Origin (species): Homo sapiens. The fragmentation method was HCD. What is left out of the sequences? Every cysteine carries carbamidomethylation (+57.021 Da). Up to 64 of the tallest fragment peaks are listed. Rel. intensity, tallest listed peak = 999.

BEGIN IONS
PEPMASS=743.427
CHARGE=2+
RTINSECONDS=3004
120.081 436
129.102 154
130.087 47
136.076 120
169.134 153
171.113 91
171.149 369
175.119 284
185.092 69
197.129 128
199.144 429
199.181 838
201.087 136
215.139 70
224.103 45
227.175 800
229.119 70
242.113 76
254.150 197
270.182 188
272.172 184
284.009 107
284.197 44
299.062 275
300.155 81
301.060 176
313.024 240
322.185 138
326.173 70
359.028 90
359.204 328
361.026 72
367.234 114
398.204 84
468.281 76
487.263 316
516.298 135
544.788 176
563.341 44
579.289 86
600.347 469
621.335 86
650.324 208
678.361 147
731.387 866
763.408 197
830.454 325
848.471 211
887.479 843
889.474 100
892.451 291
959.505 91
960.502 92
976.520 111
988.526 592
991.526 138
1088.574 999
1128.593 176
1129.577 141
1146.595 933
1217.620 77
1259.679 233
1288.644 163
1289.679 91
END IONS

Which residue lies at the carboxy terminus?
Arginine, symbol R.

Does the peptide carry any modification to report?
None to report.

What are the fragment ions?
internal IG (171.113); y1 (175.119); internal SP (185.092); a2 (199.181); b2 (227.175); y2 (272.172); internal LIG (284.197); y3 (359.204); y4 (487.263); y5 (600.347); y12-18^2 (621.335); y6 (731.387); y7 (830.454); y8 (887.479); y9 (988.526); y11-18 (1128.593); y11-17 (1129.577); y11 (1146.595); y12 (1259.679)

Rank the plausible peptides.
1) LLIGTTGVMLQSPR, high, 99%

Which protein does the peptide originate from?
Suppressor of cytokine signaling 6 (SOCS6, O14544), residues 288 to 301.

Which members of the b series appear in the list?
b2.